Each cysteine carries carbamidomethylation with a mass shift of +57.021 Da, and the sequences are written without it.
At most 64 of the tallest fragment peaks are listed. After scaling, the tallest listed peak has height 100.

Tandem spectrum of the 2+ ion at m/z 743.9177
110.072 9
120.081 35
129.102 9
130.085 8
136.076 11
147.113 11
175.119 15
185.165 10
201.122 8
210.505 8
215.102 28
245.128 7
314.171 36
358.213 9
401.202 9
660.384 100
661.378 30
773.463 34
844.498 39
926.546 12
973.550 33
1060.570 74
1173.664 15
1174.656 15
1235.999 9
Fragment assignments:
y5 660.38
y9 1060.57
y7 844.50
b3 314.17
imm. F 120.08
y6 773.46
y8 973.55
b2 215.10
y1 175.12
y10 1173.66
LSEA internal 401.20
LPF internal 358.21
LS internal 201.12
PF internal 245.13
Proposed sequence: VDVLSEALPFIQR
Posterior probability: 99%
Next best: -
PTMs: none; Molecular formula: C68H111N17O20; Explained intensity: 77%; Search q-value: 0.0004

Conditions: The digestion used trypsin. Instrument: Q Exactive.